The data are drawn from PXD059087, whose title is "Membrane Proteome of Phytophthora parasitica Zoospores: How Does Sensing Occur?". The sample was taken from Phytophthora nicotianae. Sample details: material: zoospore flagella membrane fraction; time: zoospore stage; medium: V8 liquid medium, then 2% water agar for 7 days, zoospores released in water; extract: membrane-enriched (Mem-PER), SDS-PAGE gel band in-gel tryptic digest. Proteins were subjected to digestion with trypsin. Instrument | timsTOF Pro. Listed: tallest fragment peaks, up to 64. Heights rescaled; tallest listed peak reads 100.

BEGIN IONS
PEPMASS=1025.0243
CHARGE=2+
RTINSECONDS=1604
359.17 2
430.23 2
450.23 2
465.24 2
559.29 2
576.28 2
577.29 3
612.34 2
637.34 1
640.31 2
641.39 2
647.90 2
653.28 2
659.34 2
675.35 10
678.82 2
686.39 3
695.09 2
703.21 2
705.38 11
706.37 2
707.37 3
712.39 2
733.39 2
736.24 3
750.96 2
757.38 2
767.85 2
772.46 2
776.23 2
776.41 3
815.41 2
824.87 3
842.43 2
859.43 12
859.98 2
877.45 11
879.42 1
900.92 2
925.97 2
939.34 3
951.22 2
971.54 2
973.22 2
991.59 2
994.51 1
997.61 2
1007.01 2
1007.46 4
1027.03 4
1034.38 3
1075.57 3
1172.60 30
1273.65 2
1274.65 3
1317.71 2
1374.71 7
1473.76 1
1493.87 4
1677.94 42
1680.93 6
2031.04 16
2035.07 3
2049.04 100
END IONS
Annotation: y10 (1075.57) | y11 (1172.60) | y13 (1374.71) | y14 (1473.76) | b5 (576.28) | b6 (675.35) | b7 (776.41) | b8 (877.45) | b12 (1273.65) | b8-18 (859.43) | p (2049.04) | b12 iso1 (1274.65)
Peptide: AQFTQVTTPGELAPM[Oxidation]QVSK [probable, 90%]
PTMs: oxidation on M15; Chemical formula: C89H145N23O30S; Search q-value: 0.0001; Protein: PLAC8 family protein (L914_03427, W2LR27); Residues: 11-29; Measured neutral mass: 2048.034 Da